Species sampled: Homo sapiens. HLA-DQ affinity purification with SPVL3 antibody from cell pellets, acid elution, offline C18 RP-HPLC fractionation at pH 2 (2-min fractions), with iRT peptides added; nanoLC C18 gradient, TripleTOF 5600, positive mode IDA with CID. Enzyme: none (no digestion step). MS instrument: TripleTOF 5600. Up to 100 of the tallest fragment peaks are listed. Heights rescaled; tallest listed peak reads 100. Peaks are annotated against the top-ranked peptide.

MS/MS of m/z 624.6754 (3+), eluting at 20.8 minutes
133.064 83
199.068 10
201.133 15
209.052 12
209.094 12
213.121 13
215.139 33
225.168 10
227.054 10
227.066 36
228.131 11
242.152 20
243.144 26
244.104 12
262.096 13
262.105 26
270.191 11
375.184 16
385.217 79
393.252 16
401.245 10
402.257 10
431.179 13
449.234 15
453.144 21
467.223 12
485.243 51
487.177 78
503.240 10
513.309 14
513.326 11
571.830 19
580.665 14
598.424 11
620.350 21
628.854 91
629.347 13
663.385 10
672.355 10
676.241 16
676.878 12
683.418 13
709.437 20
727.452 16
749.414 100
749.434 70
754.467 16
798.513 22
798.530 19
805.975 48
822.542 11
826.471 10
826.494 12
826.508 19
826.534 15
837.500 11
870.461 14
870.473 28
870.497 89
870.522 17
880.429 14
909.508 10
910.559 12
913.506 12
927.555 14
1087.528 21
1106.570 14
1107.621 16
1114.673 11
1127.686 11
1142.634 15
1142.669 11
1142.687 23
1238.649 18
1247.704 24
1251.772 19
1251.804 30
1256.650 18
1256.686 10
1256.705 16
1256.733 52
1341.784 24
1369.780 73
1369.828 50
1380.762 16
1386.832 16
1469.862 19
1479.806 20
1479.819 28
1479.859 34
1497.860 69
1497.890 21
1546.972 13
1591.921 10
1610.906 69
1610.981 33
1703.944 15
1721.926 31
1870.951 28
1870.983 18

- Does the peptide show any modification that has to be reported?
  No.

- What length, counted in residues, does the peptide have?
  It has 16 residues.

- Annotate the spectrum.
  262.105 -> y(2), 270.191 -> b(2), 375.184 -> y(3), 385.217 -> b(3), 485.243 -> y(4)-H2O, 503.240 -> y(4), 513.309 -> b(4), 571.830 -> b(10)(2+), 620.350 -> b(11)-NH3(2+), 628.854 -> b(11)(2+), 676.878 -> b(12)-NH3(2+), 709.437 -> b(6)-H2O, 727.452 -> b(6), 749.414 -> b(13)(2+), 805.975 -> b(14)(2+), 826.508 -> b(7), 870.497 -> b(15)(2+), 927.555 -> b(8), 1142.669 -> b(10), 1256.705 -> b(11), 1341.784 -> a(12), 1369.780 -> b(12), 1479.819 -> b(13)-H2O, 1497.860 -> b(13), 1610.906 -> b(14), 1721.926 -> b(15)-H2O

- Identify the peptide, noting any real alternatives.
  {"RLDKLTVTSQNLQLEN": "99%"}